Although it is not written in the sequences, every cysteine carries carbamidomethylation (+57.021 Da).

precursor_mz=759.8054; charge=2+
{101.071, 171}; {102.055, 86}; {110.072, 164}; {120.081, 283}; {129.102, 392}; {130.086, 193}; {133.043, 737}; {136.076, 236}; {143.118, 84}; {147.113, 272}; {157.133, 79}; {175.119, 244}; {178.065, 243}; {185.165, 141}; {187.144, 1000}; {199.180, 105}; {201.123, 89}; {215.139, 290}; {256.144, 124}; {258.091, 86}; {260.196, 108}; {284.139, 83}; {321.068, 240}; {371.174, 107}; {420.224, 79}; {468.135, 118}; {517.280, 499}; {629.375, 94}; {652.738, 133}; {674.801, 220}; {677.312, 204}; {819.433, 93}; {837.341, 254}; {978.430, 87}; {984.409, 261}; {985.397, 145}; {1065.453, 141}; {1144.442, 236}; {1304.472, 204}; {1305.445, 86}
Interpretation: TLCCFCCPCLK
Certainty: confident
Monoisotopic mass: 1517.5958 Da; Precursor error: +0.3 ppm; Intensity explained: 68%; Backbone bonds with an ion: 9 of 10; Observed mass: 1517.596 Da; Stretches of unproven order: T1-L2
Peak labels: 147.113 [y1 +K], 260.196 [y2 +L], 420.224 [y3 +C], 517.280 [y4 +P], 677.312 [y5 +C], 837.341 [y6 +C], 984.409 [y7 +F], 1144.442 [y8 +C], 1304.472 [y9 +C], 652.738 [y9^2], 215.139 [b2 +TL], 129.102 [y1-18], 130.086 [y1-17], 187.144 [a2], 258.091 [int CP], 321.068 [int CC], 371.174 [int PCL], 468.135 [int CCF], 120.081 [imm(F)], 133.043 [imm(C(cam))]

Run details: The sample was obtained from Homo sapiens. Digestion enzyme: trypsin. Which fragmentation method? HCD.